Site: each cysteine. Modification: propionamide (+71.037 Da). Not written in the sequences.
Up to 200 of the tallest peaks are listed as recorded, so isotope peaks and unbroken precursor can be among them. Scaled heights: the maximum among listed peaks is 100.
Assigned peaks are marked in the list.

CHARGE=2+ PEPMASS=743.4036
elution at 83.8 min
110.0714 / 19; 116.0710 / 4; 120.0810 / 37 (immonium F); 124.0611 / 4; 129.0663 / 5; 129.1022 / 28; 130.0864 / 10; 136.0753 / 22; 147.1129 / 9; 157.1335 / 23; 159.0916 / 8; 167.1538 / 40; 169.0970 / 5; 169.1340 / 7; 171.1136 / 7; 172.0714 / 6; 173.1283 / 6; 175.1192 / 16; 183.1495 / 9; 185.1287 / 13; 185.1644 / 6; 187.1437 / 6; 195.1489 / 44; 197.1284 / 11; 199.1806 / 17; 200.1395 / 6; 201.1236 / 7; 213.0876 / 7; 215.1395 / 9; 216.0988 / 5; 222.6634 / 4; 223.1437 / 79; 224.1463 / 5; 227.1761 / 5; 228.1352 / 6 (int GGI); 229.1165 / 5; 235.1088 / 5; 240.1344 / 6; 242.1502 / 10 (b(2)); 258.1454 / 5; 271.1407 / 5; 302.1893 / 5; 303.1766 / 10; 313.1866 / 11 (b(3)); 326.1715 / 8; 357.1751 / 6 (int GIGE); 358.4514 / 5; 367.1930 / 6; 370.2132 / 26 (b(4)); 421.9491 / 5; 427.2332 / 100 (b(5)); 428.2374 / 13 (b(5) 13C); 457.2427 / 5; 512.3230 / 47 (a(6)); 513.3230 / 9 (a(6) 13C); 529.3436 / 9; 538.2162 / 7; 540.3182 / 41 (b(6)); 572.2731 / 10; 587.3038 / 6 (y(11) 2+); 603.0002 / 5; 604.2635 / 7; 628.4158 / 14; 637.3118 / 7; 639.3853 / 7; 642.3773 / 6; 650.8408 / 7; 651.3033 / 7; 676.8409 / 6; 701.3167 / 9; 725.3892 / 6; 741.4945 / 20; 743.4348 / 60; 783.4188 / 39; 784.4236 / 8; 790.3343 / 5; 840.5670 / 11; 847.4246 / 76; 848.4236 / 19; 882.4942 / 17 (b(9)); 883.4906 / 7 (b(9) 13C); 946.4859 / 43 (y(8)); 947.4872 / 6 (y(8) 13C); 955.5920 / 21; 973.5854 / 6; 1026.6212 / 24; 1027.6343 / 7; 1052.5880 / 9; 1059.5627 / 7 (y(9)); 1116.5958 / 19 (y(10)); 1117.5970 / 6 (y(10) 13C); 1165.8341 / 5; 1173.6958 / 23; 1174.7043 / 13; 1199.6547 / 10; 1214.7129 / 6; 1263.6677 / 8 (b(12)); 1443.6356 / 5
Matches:
- QLAGGIGERPQRGF 90%
Modified residues: none | Elemental formula: C64H104N22O19 | Intensity explained: 30% | Backbone bonds with an ion: 7 of 13 | Protein: Phosphoacetylglucosamine mutase (PGM3, A0A3Q1LUV2) | Location: 710-723 | Precursor neutral mass: 1484.793 Da | Residues the ladder does not order: Q1-L2, G7-R9, P10-R12, G13-F14

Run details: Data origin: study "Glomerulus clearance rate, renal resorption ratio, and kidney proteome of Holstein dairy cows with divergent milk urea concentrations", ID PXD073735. Derived from Bos taurus. Sample details: strain: German Holstein; material: kidney cortex and medulla; medium: total mixed ration, 15% crude protein. Peptides were generated by digestion with trypsin. Spectra from Q Exactive HF.